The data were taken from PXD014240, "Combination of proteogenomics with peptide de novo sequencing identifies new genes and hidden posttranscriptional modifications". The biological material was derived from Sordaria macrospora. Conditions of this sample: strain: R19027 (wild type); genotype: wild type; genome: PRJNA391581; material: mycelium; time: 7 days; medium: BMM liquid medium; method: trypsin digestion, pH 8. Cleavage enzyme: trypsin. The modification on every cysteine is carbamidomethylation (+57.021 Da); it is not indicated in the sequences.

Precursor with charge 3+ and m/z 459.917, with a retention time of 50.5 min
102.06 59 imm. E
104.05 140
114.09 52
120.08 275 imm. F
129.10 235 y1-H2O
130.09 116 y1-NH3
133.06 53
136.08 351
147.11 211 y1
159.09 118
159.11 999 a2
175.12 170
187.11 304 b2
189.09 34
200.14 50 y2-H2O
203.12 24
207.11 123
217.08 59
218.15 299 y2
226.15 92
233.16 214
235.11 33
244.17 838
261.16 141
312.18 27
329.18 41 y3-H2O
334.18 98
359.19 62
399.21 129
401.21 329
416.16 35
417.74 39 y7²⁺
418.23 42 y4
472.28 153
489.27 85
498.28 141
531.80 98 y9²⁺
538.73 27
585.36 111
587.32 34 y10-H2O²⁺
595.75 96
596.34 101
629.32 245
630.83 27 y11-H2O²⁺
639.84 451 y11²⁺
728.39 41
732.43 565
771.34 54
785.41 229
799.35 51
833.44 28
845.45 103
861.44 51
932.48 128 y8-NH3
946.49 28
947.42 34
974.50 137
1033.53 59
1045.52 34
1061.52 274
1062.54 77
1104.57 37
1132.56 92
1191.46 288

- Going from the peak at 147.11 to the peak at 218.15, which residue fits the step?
  A gap of 71.04 fits alanine (A), residue mass 71.04.

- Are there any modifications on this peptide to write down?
  The answer is no.

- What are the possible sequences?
  1. VSEIDRLFAEAK	99%
Probably co-isolated: SVFIIDPK, charge 2, m/z 459.77; its peaks: y2 244.17, b3 334.18, y3 359.19, y4 472.28, y5 585.36, y6 732.43